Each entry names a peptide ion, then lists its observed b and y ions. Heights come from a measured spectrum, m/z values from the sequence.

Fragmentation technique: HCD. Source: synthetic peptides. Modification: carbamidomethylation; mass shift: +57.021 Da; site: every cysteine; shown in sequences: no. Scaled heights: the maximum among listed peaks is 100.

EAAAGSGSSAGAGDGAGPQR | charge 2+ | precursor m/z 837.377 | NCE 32
175.119|11 (y1)
201.087|23 (b2)
272.124|39 (b3)
343.161|7 (b4)
457.252|21 (y4)
528.289|9 (y5)
585.310|93 (y6)
666.300|8 (y16++)
700.337|25 (y7)
701.819|9 (y17++)
757.359|66 (y8)
828.396|28 (y9)
885.417|100 (y10)
956.454|43 (y11)
1043.486|46 (y12)
1130.518|27 (y13)
1187.540|37 (y14)
1274.572|31 (y15)
1331.594|56 (y16)
1402.631|11 (y17)

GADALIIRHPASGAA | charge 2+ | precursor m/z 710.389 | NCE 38
129.066|29 (b2)
161.092|14 (y2)
218.114|8 (y3)
244.093|100 (b3)
315.130|58 (b4)
428.214|32 (b5)
473.235|28 (y6)
541.298|11 (b6)
630.346|15 (b13++)
766.395|32 (y8)
810.483|41 (b8)
879.480|71 (y9)
947.542|51 (b9)
992.564|81 (y10)
1105.648|26 (y11)

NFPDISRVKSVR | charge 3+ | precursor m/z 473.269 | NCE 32
175.119|6 (y1)
262.119|3 (b2)
274.187|1 (y2)
359.171|1 (b3)
361.219|1 (y3)
372.746|1 (y6++)
416.262|2 (y7++)
472.804|23 (y8++)
489.314|1 (y4)
530.317|17 (y9++)
578.844|100 (y10++)
588.383|1 (y5)
652.378|2 (y11++)

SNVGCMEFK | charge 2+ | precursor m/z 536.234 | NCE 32
147.113|12 (y1)
202.082|98 (b2)
294.181|21 (y2)
301.151|8 (b3)
357.651|1 (y5++)
358.172|3 (b4)
423.224|7 (y3)
435.696|2 (y7++)
554.264|12 (y4)
714.295|21 (y5)
771.316|100 (y6)
778.286|1 (b7)
870.385|35 (y7)
984.428|3 (y8)

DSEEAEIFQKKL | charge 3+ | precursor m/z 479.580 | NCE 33
132.102|100 (y1)
203.066|25 (b2)
260.197|79 (y2)
332.109|2 (b3)
332.213|7 (y5++)
388.292|16 (y3)
388.755|13 (y6++)
453.276|8 (y7++)
488.795|22 (y8++)
516.350|6 (y4)
553.316|14 (y9++)
617.838|8 (y10++)
661.231|1 (b6)
661.354|4 (y11++)
663.419|18 (y5)
776.503|7 (y6)
905.545|4 (y7)
976.583|3 (y8)

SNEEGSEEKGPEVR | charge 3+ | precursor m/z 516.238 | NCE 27
175.119|2 (y1)
202.082|26 (b2)
250.645|2 (y4++)
274.187|9 (y2)
279.156|2 (y5++)
331.125|8 (b3)
343.203|3 (y6++)
403.230|1 (y3)
407.725|6 (y7++)
460.167|2 (b4)
472.246|5 (y8++)
500.283|5 (y4)
515.762|11 (y9++)
544.273|100 (y10++)
557.304|16 (y5)
608.794|50 (y11++)
673.315|88 (y12++)
685.399|3 (y6)
730.337|7 (y13++)
733.263|1 (b7)
814.442|1 (y7)
862.306|1 (b8)
1087.538|1 (y10)

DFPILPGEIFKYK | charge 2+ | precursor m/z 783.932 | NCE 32
147.113|3 (y1)
263.103|4 (b2)
310.176|4 (y2)
360.155|22 (b3)
473.239|12 (b4)
491.274|7 (y8++)
547.816|4 (y9++)
585.340|7 (y4)
586.324|4 (b5)
652.884|23 (y11++)
981.540|100 (y8)
982.524|35 (b9)
1094.625|22 (y9)
1207.708|3 (y10)
1304.761|9 (y11)

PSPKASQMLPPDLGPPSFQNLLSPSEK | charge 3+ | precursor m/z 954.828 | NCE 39
147.113|16 (y1)
185.092|31 (b2)
276.155|13 (y2)
282.145|11 (b3)
348.687|3 (b7++)
363.187|22 (y3)
410.240|9 (b4)
414.208|2 (b8++)
460.240|100 (y4)
481.277|10 (b5)
547.272|54 (y5)
568.309|5 (b6)
625.316|3 (b12++)
625.325|3 (y11++)
660.356|18 (y6)
673.851|4 (y12++)
696.367|13 (b7)
722.378|26 (y13++)
773.440|9 (y7)
827.408|18 (b8)
887.483|14 (y8)
924.472|3 (b18++)
940.492|31 (b9)
961.997|6 (y18++)
1015.542|4 (y9)
1162.610|7 (y10)
1249.625|7 (b12)
1249.642|7 (y11)
1346.695|16 (y12)
1419.730|4 (b14)
1443.748|12 (y13)
1500.769|5 (y14)
1825.933|2 (y17)

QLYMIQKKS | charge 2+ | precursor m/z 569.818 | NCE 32
106.050|100 (y1)
234.145|31 (y2)
242.150|42 (b2)
362.240|34 (y3)
367.715|11 (y6++)
405.213|17 (b3)
449.247|21 (y7++)
490.298|27 (y4)
536.254|14 (b4)
603.382|45 (y5)
734.423|28 (y6)
897.486|62 (y7)

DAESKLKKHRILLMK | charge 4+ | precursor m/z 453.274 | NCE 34
147.113|100 (y1)
187.071|57 (b2)
258.145|2 (b7+++)
278.153|27 (y2)
304.193|3 (y7+++)
316.114|6 (b3)
346.892|2 (y8+++)
387.257|4 (y6++)
389.590|2 (y9+++)
427.285|7 (y10+++)
450.761|2 (b8++)
455.786|31 (y7++)
469.983|14 (y11+++)
498.994|77 (y12+++)
504.321|4 (y4)
519.834|24 (y8++)
542.008|49 (y13+++)
555.327|3 (b14+++)
565.687|25 (y14+++)
583.881|20 (y9++)
617.405|7 (y5)
640.423|26 (y10++)
747.987|8 (y12++)
766.967|5 (b13++)
910.565|5 (y7)
1038.661|2 (y8)